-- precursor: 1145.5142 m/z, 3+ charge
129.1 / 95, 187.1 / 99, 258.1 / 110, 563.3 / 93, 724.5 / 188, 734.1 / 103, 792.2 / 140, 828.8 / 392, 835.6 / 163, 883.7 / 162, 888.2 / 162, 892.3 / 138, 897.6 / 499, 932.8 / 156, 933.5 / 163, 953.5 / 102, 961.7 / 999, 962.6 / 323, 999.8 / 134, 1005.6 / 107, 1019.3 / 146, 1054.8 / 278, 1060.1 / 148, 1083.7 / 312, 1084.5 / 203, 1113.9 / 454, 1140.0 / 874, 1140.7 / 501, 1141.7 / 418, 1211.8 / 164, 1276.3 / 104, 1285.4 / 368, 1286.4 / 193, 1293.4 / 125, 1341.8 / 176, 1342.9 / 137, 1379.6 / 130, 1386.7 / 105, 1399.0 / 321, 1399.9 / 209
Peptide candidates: {"GEAYENSDFKWADKPSGSPSFWNRDEASTR": 0.90}
Mods: none
Calculated monoisotopic mass: 3433.5236 Da
Mass error: -0.8 ppm
Share of listed intensity explained: 44%
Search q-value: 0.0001
Protein: G-protein coupled receptor-associated sorting protein 1 (Gprasp1, Q5U4C1)
Protein positions: 181-210
Neutral mass: 3433.521 Da
Order not shown by the fragments: G1-E2, E5-D8, K10-W11, P15-D25, E26-R30
Fragment ions:
563.3	y5
897.6	y16++
961.7	y17++
1019.3	y18++
1054.8	y19++
1211.8	y21++
1285.4	y22++
1005.6	y26+++
1060.1	y27+++
1083.7	y28+++
187.1	b2
258.1	b3
1276.3	y22-H2O++
1140.0	parent-H2O+++

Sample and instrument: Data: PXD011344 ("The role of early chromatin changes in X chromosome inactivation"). Source organism: Mus musculus. Experimental condition: strain: TX1072 female embryonic stem cell line or derived clone; material: embryonic stem cell nuclear extract; extract: anti-FLAG immunoprecipitation, on-bead digest. Peptides were generated by digestion with trypsin. The fragmentation method was HCD, and the measurements were made on Orbitrap Fusion. Fragments were measured at unit resolution, so match them within 0.5 m/z.